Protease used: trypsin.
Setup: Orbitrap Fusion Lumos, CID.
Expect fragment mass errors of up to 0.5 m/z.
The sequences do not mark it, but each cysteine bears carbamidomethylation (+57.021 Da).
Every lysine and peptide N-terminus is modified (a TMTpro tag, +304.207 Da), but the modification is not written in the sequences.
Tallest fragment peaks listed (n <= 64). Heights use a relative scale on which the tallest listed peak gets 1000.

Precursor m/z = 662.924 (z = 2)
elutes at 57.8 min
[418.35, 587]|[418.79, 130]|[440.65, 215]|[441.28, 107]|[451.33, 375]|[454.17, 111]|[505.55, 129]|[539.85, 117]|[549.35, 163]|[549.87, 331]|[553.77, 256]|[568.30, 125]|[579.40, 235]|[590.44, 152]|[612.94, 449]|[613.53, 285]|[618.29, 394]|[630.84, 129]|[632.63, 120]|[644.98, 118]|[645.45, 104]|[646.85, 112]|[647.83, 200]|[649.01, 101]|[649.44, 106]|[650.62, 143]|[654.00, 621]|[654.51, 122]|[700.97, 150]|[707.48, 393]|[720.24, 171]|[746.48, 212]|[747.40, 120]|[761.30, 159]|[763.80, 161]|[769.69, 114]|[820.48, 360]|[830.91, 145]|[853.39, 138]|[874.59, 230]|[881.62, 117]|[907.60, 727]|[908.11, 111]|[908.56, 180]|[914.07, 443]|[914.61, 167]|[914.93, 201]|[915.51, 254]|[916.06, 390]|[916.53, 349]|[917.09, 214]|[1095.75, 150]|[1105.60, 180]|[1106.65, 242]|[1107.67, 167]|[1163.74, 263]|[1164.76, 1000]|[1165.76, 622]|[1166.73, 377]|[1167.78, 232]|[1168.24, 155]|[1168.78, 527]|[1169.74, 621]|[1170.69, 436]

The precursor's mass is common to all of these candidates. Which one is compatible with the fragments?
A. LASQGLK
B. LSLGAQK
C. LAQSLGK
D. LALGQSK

Pick B, LSLGAQK. Looking at matched b and y ions, we get 7 for A, 12 for B, 6 for C and 6 for D.

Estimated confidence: 99%
Identified fragments: y1 = 451.33 | y2 = 579.40 | y4 = 707.48 | y5 = 820.48 | y6 = 907.60 | b1 = 418.35 | b5 = 746.48 | b6 = 874.59 | a3 = 590.44 | prec-H2O++ = 654.00 | b5 M+1 = 747.40